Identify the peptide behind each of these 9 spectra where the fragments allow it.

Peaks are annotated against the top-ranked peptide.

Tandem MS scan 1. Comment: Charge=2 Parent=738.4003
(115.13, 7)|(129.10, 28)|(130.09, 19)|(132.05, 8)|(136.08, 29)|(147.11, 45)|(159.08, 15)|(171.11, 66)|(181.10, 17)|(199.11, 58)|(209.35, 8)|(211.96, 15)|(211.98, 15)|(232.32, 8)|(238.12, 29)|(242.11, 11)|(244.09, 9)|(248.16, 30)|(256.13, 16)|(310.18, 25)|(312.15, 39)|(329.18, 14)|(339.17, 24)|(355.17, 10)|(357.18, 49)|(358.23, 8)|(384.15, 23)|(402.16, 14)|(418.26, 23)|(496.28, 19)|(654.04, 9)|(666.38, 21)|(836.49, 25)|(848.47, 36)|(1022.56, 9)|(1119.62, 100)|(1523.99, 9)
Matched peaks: nothing assigned
Putative peptide: unidentified

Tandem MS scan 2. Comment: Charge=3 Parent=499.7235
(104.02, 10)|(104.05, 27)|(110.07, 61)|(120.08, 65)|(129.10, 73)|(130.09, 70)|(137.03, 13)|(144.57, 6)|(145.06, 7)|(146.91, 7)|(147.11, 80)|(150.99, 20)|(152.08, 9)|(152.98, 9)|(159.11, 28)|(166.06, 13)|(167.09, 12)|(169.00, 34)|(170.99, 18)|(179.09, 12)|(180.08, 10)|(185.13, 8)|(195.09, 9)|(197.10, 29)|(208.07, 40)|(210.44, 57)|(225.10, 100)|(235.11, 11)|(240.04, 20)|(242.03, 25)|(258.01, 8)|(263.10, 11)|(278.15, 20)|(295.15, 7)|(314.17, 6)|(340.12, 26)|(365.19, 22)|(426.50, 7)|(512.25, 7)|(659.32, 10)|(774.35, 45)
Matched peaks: nothing assigned
Putative peptide: unassigned

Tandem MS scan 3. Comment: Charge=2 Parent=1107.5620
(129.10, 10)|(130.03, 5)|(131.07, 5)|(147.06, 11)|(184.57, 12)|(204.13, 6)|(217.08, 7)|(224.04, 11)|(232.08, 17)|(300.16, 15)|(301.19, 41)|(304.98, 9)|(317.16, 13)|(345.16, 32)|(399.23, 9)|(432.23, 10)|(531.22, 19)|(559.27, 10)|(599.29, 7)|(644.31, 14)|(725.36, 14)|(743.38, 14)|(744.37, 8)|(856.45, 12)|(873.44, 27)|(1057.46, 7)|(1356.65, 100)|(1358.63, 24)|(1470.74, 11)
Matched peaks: nothing assigned
Putative peptide: not identified

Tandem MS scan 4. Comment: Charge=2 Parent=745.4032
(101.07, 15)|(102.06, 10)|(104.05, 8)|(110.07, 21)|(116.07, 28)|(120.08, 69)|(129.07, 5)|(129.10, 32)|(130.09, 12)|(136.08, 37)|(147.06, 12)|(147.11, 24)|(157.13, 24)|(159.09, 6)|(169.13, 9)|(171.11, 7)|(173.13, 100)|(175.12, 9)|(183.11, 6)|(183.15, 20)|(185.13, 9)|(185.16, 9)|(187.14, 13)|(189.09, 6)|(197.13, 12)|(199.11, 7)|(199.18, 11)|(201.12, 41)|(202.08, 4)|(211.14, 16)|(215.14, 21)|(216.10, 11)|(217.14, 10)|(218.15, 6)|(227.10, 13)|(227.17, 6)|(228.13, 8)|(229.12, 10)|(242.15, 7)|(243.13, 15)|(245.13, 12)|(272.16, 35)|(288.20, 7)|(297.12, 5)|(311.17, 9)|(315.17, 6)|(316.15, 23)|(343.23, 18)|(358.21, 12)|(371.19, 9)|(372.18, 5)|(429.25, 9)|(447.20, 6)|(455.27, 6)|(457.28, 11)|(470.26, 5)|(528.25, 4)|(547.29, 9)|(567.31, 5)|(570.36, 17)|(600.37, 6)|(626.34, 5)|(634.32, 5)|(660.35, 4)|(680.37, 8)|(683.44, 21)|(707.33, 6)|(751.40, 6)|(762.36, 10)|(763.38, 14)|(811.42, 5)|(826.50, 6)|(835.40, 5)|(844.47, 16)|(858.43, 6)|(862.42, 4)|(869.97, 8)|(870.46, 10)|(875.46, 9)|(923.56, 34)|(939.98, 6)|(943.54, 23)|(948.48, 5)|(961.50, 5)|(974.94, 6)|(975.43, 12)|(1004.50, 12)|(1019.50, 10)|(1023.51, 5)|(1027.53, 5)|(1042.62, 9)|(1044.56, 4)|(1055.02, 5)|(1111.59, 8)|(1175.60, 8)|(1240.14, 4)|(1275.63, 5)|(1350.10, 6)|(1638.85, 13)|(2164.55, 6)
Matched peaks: nothing assigned
Putative peptide: unknown

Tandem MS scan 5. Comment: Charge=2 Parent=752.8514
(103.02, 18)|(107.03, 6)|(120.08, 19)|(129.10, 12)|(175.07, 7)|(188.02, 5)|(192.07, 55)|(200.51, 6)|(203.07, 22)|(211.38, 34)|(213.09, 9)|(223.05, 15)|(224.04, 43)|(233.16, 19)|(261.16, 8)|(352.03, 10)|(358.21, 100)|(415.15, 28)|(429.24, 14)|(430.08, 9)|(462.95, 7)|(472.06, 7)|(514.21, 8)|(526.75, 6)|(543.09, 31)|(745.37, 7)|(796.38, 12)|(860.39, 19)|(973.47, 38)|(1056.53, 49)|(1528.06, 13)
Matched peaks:
mz,ion
261.16,y3 +GGK
358.21,y4 +P
429.24,y5 +A
745.37,y8 +AC[+71.0371]A
860.39,y9 +D
973.47,y10 +L
203.07,b2 +SD
129.10,y1-H2O
415.15,b4-H2O
514.21,b5-H2O
175.07,a2
Putative peptide: SDETVLDAC[+71.0371]AAPGGK - 0.90

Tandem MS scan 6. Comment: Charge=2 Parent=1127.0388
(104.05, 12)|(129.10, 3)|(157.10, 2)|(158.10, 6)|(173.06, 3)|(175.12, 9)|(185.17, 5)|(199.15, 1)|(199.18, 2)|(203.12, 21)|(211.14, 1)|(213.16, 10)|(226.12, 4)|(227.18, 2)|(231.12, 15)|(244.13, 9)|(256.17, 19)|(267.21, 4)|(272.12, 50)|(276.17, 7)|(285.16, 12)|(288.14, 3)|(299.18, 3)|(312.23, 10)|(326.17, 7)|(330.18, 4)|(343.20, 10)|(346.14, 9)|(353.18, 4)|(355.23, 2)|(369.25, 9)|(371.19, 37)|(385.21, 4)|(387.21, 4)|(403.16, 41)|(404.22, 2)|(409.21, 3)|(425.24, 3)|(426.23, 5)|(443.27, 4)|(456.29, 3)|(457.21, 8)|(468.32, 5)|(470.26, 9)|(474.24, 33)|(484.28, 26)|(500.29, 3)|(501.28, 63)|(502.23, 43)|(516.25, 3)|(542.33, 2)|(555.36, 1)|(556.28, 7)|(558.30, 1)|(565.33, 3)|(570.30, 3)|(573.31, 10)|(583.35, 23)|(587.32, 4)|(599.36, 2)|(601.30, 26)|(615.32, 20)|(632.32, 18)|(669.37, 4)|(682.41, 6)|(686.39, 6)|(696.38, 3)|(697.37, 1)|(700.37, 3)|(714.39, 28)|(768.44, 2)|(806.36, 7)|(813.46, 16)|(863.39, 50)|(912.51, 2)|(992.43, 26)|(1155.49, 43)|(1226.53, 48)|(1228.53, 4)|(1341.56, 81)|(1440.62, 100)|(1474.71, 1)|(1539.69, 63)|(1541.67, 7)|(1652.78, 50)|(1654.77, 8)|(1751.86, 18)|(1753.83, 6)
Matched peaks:
mz,ion
175.12,y1 +R
276.17,y2 +T
404.22,y3 +Q
501.28,y4 +P
632.32,y5 +M
806.36,y6 +C[+71.0371]
863.39,y7 +G
992.43,y8 +E
1155.49,y9 +Y
1226.53,y10 +A
1341.56,y11 +D
1440.62,y12 +V
1539.69,y13 +V
1652.78,y14 +L
1751.86,y15 +V
231.12,b2 +MV
346.14,b3 +D
403.16,b4 +G
601.30,b6 +VV
714.39,b7 +L
813.46,b8 +V
696.38,b7-H2O
203.12,a2
573.31,a6
686.39,a7
129.10,int. GV-CO
157.10,int. GV
173.06,int. DG
185.17,int. VL-CO
199.15,int. VV
213.16,int. VL
226.12,int. PQ
256.17,int. GVV
272.12,int. VDG
312.23,int. VVL
369.25,int. GVVL
371.19,int. VDGV
385.21,int. VVDA
104.05,imm(M)
Putative peptide: MVDGVVLVVDAYEGC[+71.0371]MPQTR - 0.90

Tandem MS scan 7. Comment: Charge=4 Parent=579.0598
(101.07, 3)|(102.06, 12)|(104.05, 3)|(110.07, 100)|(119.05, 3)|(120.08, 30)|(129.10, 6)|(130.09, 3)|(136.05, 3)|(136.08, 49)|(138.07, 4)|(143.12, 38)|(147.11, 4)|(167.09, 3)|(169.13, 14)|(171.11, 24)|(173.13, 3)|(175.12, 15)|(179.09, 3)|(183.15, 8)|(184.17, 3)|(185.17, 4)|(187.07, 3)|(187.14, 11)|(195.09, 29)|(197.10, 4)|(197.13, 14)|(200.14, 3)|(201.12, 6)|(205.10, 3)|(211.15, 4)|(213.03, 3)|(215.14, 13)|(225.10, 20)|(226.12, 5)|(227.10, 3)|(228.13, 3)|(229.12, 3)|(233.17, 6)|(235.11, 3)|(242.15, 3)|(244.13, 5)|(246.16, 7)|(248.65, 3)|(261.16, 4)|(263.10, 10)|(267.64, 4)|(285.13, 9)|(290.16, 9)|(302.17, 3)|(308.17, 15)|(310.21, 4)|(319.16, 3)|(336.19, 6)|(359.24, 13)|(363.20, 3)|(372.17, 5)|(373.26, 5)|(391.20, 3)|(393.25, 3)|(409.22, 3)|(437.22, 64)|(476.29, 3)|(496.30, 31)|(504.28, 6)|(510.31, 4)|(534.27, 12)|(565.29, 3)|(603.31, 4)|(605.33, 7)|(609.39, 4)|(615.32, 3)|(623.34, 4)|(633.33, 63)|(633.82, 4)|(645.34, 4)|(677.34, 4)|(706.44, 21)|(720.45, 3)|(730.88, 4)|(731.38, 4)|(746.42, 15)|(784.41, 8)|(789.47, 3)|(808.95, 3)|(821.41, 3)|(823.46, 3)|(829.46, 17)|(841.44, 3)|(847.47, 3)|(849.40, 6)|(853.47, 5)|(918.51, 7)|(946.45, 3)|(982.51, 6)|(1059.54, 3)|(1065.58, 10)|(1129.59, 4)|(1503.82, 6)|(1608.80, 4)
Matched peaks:
mz,ion
175.12,y1 +R
246.16,y2 +A
359.24,y3 +L
496.30,y4 +H
248.65,y4++
609.39,y5 +L
706.44,y6 +P
853.47,y7 +M[Oxidation]
982.51,y8 +E
1129.59,y9 +F
565.29,y9++
633.82,y10++ +H
677.34,y11++ +S
784.41,y13++ +TL
195.09,b2 +HG
308.17,b3 +I
437.22,b4 +E
534.27,b5 +P
267.64,b5++
633.33,b6 +V
746.42,b7 +I
847.47,b8 +T
730.88,b13++
789.47,y7-CH4SO
918.51,y8-CH4SO
1065.58,y9-CH4SO
1503.82,y13-CH4SO
290.16,b3-H2O
615.32,b6-H2O
829.46,b8-H2O
167.09,a2
409.22,a4
143.12,int. GI-CO
169.13,int. PV-CO
171.11,int. GI
173.13,int. LS-CO
183.15,int. PL-CO
187.14,int. IT-CO
197.10,int. SH-CO
197.13,int. PV
201.12,int. LS
211.15,int. PL
215.14,int. IT
225.10,int. SH
227.10,int. EP
285.13,int. HF
302.17,int. TLS
310.21,int. PVI
372.17,int. SHF
102.06,imm(E)
104.05,imm(M)
110.07,imm(H)
120.08,imm(F)
731.38,b13++ isotope
Putative peptide: HGIEPVITLSHFEM[Oxidation]PLHLAR - 0.99
Intensity explained: 77%
Bond coverage: 18 of 19
Stretches of unproven order: H1-G2

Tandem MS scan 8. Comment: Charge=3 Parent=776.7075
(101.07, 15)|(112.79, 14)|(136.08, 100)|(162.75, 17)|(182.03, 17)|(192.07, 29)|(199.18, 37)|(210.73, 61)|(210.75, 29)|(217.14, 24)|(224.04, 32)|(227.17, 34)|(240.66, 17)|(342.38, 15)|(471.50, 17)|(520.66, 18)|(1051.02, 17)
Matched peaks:
mz,ion
227.17,b2 +LI
199.18,a2
136.08,imm(Y)
Putative peptide: LIEPTAGNIYIDGDM[Oxidation]ITNM[Oxidation]SK - 0.60; or another sequence or form - 0.40

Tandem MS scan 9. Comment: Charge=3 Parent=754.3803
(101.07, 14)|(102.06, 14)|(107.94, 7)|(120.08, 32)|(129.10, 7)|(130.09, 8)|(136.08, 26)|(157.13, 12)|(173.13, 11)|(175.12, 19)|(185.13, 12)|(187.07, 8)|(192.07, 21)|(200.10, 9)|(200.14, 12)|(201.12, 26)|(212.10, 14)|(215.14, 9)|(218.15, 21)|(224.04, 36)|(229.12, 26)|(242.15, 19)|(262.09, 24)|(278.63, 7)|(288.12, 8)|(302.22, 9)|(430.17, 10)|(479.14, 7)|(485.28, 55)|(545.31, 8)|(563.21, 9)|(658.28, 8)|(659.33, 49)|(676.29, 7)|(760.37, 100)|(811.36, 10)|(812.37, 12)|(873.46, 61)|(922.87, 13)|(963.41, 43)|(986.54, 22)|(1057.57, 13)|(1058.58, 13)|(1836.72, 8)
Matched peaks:
mz,ion
175.12,y1 +R
485.28,y4 +PNV
659.33,y5 +C[+71.0371]
760.37,y6 +T
873.46,y7 +L
986.54,y8 +L
262.09,b2 +M[+15.9949]N
563.21,b5 +SVD
963.41,b9
430.17,b4-H2O
157.13,int. AL-CO
185.13,int. AL
187.07,int. AD
200.10,int. QA
201.12,int. DL-CO
212.10,int. PN
215.14,int. LT
229.12,int. DL
242.15,int. LQ
288.12,int. TAD
101.07,imm(Q)
Putative peptide: M[+15.9949]NSVDLTADLQALLTC[+71.0371]PNVR - 0.90

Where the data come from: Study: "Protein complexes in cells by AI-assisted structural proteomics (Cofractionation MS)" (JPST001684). Organism: Bacillus subtilis subsp. subtilis str. 168. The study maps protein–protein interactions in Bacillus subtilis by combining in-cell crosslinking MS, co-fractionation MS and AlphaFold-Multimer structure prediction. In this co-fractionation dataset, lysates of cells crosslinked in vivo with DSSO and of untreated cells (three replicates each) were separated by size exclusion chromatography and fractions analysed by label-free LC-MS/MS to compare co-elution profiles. Protein cleavage by trypsin. The data come from Q Exactive.